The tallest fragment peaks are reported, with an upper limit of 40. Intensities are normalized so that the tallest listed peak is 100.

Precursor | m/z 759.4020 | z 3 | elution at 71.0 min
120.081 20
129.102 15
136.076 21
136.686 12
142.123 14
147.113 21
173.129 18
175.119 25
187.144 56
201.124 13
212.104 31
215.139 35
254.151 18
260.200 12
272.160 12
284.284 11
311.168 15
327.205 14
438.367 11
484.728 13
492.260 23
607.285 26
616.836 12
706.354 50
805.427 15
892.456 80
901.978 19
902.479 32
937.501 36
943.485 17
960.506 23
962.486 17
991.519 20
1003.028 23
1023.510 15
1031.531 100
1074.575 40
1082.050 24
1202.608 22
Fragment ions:
120.081	F immonium
175.119	y1
187.144	a2
212.104	PN internal
215.139	b2
254.151	b3-18
272.160	b3
492.260	y4
607.285	y5
706.354	y6
805.427	y7
892.456	y8
901.978	y16(2+)
902.479	y16(2+) M+1
937.501	y17(2+)
991.519	y9
1003.028	y18(2+)
1031.531	y19(2+)
1074.575	b10
1082.050	y20(2+)
1202.608	y11
Candidates:
1. LTGMAFRVPTPNVSVVDLTCR - near certain
Chemical formula: C99H166N28O29S2; Theoretical neutral mass: 2275.1817 Da; Mass error: +1.1 ppm; Share of listed intensity explained: 72%; Bonds covered: 13 of 20; Residues whose order the peaks leave open: F6-T10, P11-N12, L18-C20

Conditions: Species in the dataset: Homo sapiens and Mus musculus. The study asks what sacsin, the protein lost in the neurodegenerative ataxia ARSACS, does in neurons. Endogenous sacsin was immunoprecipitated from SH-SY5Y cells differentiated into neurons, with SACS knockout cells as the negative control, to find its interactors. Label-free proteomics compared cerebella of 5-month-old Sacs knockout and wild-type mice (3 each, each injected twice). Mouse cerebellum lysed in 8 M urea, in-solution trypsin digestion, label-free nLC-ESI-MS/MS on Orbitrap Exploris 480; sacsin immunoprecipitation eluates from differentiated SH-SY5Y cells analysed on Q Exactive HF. Sample details: strain: C57BL/6; material: cerebellum; genotype: wild type; extract: whole tissue lysate (8 M urea); method: Orbitrap Exploris 480. Protease: trypsin. The data were collected using HCD fragmentation.